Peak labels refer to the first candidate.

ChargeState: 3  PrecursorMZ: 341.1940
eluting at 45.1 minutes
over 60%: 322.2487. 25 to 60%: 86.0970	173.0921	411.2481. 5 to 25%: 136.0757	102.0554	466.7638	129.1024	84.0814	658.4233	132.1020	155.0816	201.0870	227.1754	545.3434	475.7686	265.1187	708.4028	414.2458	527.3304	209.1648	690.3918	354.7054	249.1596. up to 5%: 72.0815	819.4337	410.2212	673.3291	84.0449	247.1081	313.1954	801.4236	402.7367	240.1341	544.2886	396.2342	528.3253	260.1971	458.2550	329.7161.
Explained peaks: y1 +L = 132.10 | y2 +K = 260.20 | y4 +RE = 545.34 | y5 +L = 658.42 | y5++ = 329.72 | y6++ +Y = 411.25 | y7++ +E = 475.77 | b2 +AE = 201.09 | y4-H2O = 527.33 | y6-NH3++ = 402.74 | y7-H2O++ = 466.76 | a2 = 173.09 | REK-H2O internal = 396.23 | REK internal = 414.25 | E-H2O immonium = 84.04 | K-NH3 immonium = 84.08 | L/I immonium = 86.10 | E immonium = 102.06 | Y immonium = 136.08
Ranked matches:
1. AEYLREKL	0.99
Modifications: none
Explained intensity: 54%
Backbone bonds with an ion: 6 of 7
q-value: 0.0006
Taxon: Homo sapiens

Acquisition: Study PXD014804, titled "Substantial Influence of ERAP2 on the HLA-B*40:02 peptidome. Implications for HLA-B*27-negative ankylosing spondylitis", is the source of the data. The specimen is from Homo sapiens. Sample details: strain: HMy2.C1R transfected with HLA-B*40:02; material: B lymphoblastoid cells; extract: HLA class I-bound peptides (W6/32 immunoaffinity, acid elution). The workflow contained no protease digestion step. The peptide ions were fragmented by HCD; the mass spectrometer was Q Exactive.